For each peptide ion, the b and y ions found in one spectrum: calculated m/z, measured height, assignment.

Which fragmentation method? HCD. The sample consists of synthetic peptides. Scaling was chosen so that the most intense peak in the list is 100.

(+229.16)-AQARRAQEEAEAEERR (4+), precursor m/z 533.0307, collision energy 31
166.114 <63%> (y2++) / 175.119 <70%> (y1) / 230.635 <90%> (y3++) / 295.156 <3%> (y4++) / 328.706 <7%> (b4++) /
330.675 <97%> (y5++) / 331.220 <7%> (y2) / 380.886 <7%> (b8+++) / 406.756 <7%> (b5++) / 423.900 <13%> (b9+++) /
430.715 <23%> (y7++) / 460.263 <3%> (y3) / 490.593 <17%> (b11+++) / 491.906 <17%> (y12+++) / 495.236 <10%> (y8++) /
514.273 <13%> (b12+++) / 557.287 <13%> (b13+++) / 570.825 <10%> (b8++) / 589.305 <3%> (y4) / 600.301 <13%> (b14+++) /
635.347 <20%> (b9++) / 652.335 <100%> (b15+++) / 656.404 <3%> (b4) / 670.865 <3%> (b10++) / 735.387 <50%> (b11++) /
737.356 <3%> (y12++) / 835.426 <37%> (b13++) / 899.948 <27%> (b14++)

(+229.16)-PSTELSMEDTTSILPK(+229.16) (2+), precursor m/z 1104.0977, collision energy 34
376.276 <24%> (y1) / 414.255 <4%> (b2) / 473.328 <100%> (y2) / 515.303 <4%> (b3) / 586.413 <20%> (y3) /
644.345 <14%> (b4) / 699.497 <3%> (y4) / 757.429 <12%> (b5) / 786.529 <2%> (y5) / 844.461 <10%> (b6) /
887.576 <2%> (y6) / 975.502 <7%> (b7) / 988.624 <7%> (y7) / 1219.571 <10%> (b9) / 1508.699 <3%> (b12) /
1621.783 <3%> (b13) / 1734.867 <3%> (b14)

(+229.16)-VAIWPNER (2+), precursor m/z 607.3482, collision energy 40
175.119 <95%> (y1) / 304.162 <9%> (y2) / 329.239 <55%> (b1) / 400.276 <97%> (b2) / 418.204 <2%> (y3) /
513.360 <100%> (b3) / 515.257 <31%> (y4) / 699.439 <26%> (b4) / 701.337 <13%> (y5) / 814.421 <6%> (y6) /
885.458 <20%> (y7) / 910.535 <2%> (b6)

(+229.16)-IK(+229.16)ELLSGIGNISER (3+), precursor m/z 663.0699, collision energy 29
175.119 <34%> (y1) / 343.254 <8%> (b1) / 350.760 <7%> (b2++) / 391.194 <4%> (y3) / 415.281 <47%> (b3++) /
471.823 <66%> (b4++) / 528.365 <100%> (b5++) / 571.881 <44%> (b6++) / 600.392 <28%> (b7++) / 656.934 <52%> (b8++) /
675.342 <34%> (y6) / 685.445 <20%> (b9++) / 742.466 <41%> (b10++) / 788.426 <10%> (y7) / 799.008 <22%> (b11++) /
822.978 <23%> (y13++) / 842.524 <14%> (b12++) / 845.448 <19%> (y8) / 907.045 <27%> (b13++) / 932.480 <45%> (y9) /
1045.564 <22%> (y10) / 1158.648 <13%> (y11)

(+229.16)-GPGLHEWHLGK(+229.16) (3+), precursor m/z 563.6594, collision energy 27
287.192 <3%> (b1) / 342.224 <52%> (y4++) / 346.208 <18%> (b5++) / 376.276 <10%> (y1) / 410.729 <60%> (b6++) /
433.297 <93%> (y2) / 435.263 <42%> (y5++) / 441.266 <1%> (b3) / 499.785 <14%> (y6++) / 503.769 <33%> (b7++) /
546.381 <82%> (y3) / 554.350 <13%> (b4) / 568.314 <4%> (y7++) / 572.298 <100%> (b8++) / 628.841 <43%> (b9++) /
657.351 <5%> (b10++) / 683.440 <28%> (y4) / 691.409 <12%> (b5) / 701.893 <4%> (y10++) / 820.451 <23%> (b6) /
869.519 <6%> (y5) / 1006.531 <13%> (b7)

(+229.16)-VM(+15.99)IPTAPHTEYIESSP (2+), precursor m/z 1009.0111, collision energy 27
116.071 <2%> (y1) / 329.239 <5%> (b1) / 476.274 <5%> (b2) / 546.807 <12%> (b8++) / 589.358 <13%> (b3) /
597.331 <13%> (b9++) / 661.852 <55%> (b10++) / 743.384 <100%> (b11++) / 787.459 <5%> (b5) / 799.926 <66%> (b12++) /
858.496 <35%> (b6) / 864.447 <83%> (b13++) / 907.963 <32%> (b14++) / 951.479 <30%> (b15++) / 1092.607 <7%> (b8) /
1159.527 <4%> (y10) / 1193.655 <3%> (b9) / 1322.698 <4%> (b10) / 1428.664 <2%> (y13)

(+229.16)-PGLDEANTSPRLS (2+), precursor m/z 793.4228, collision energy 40
219.134 <5%> (y2) / 327.223 <3%> (b1) / 375.235 <3%> (y3) / 384.244 <47%> (b2) / 472.288 <52%> (y4) /
497.328 <32%> (b3) / 559.320 <22%> (y5) / 612.355 <100%> (b4) / 660.367 <13%> (y6) / 684.359 <24%> (b11++) /
741.398 <55%> (b5) / 774.410 <8%> (y7) / 812.435 <33%> (b6) / 845.448 <32%> (y8) / 926.478 <30%> (b7) /
974.490 <59%> (y9) / 1027.526 <12%> (b8) / 1089.517 <9%> (y10) / 1114.558 <9%> (b9) / 1202.601 <2%> (y11) /
1211.611 <2%> (b10) / 1259.623 <7%> (y12)

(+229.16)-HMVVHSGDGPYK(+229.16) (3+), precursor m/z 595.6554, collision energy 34
318.700 <9%> (y3++) / 367.229 <26%> (b1) / 376.276 <56%> (y1) / 417.236 <23%> (b5++) / 460.752 <32%> (b6++) /
498.270 <38%> (b2) / 539.339 <12%> (y2) / 545.280 <29%> (y8++) / 546.777 <37%> (b8++) / 575.287 <16%> (b9++) /
597.338 <63%> (b3) / 636.392 <26%> (y3) / 693.413 <79%> (y4) / 696.406 <100%> (b4) / 808.440 <12%> (y5) /
865.462 <29%> (y6) / 952.494 <57%> (y7)

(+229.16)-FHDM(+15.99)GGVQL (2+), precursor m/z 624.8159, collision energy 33
132.102 <3%> (y1) / 260.160 <16%> (y2) / 359.229 <1%> (y3) / 377.239 <4%> (b1) / 388.684 <12%> (b4++) /
417.194 <17%> (b5++) / 436.700 <3%> (y8++) / 445.705 <100%> (b6++) / 495.239 <49%> (b7++) / 514.298 <9%> (b2) /
559.269 <40%> (b8++) / 629.324 <15%> (b3) / 776.360 <5%> (b4) / 833.381 <4%> (b5) / 872.393 <1%> (y8) /
890.403 <14%> (b6) / 989.471 <28%> (b7)

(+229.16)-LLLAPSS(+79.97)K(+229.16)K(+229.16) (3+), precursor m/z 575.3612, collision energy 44
343.254 <100%> (b1) / 367.270 <15%> (y2++) / 376.276 <36%> (y1) / 456.338 <88%> (b2) / 569.422 <74%> (b3) /
640.460 <55%> (b4)

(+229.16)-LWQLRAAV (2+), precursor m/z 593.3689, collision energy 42
118.086 <13%> (y1) / 189.123 <16%> (y2) / 343.254 <65%> (b1) / 416.262 <10%> (y4) / 463.792 <47%> (b5++) /
499.311 <7%> (b6++) / 529.334 <61%> (b2) / 534.829 <5%> (b7++) / 657.392 <100%> (b3) / 770.476 <26%> (b4) /
843.484 <44%> (y7)

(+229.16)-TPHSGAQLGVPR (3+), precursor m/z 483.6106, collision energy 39
175.119 <16%> (y1) / 271.176 <1%> (y5++) / 272.172 <40%> (y2) / 283.168 <69%> (b3++) / 326.684 <37%> (b4++) /
331.218 <93%> (b1) / 355.195 <67%> (b5++) / 371.240 <5%> (y3) / 390.714 <43%> (b6++) / 399.235 <22%> (y8++) /
428.262 <100%> (y4) / 454.743 <29%> (b7++) / 511.281 <5%> (y10++) / 539.796 <6%> (b9++) / 541.346 <59%> (y5) /
565.330 <23%> (b3) / 669.404 <28%> (y6) / 709.383 <4%> (b5) / 740.441 <16%> (y7) / 780.420 <14%> (b6) /
797.463 <34%> (y8) / 884.495 <40%> (y9)

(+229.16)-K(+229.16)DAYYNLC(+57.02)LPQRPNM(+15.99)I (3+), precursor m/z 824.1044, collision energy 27
294.218 <3%> (b1++) / 351.731 <42%> (b2++) / 387.250 <10%> (b3++) / 436.226 <23%> (y7++) / 468.781 <21%> (b4++) /
490.233 <9%> (y4) / 492.768 <5%> (y8++) / 550.313 <29%> (b5++) / 572.784 <4%> (y9++) / 607.335 <65%> (b6++) /
646.334 <5%> (y5) / 663.877 <65%> (b7++) / 743.892 <85%> (b8++) / 774.393 <4%> (y6) / 800.434 <100%> (b9++) /
871.445 <94%> (y7) / 912.990 <4%> (b11++) / 936.555 <8%> (b4) / 984.530 <20%> (y8) / 991.040 <24%> (b12++) /
1099.619 <3%> (b5) / 1144.560 <24%> (y9) / 1213.662 <6%> (b6) / 1257.644 <5%> (y10) / 1326.746 <4%> (b7) /
1371.687 <6%> (y11) / 1599.860 <4%> (b9)

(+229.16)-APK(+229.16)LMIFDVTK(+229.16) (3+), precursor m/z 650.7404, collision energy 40
301.207 <65%> (b1) / 376.276 <52%> (y1) / 378.263 <21%> (b3++) / 434.805 <47%> (b4++) / 477.323 <52%> (y2) /
500.325 <89%> (b5++) / 556.867 <31%> (b6++) / 576.392 <66%> (y3) / 630.401 <15%> (b7++) / 687.915 <100%> (b8++) /
691.419 <43%> (y4) / 737.449 <9%> (b9++) / 755.518 <5%> (b3) / 776.980 <2%> (y9++) / 787.973 <6%> (b10++) /
825.507 <60%> (y10++) / 838.487 <58%> (y5) / 868.602 <8%> (b4) / 951.571 <29%> (y6) / 999.643 <11%> (b5) /
1082.612 <23%> (y7) / 1112.727 <5%> (b6) / 1195.696 <12%> (y8) / 1259.795 <2%> (b7) / 1374.822 <13%> (b8)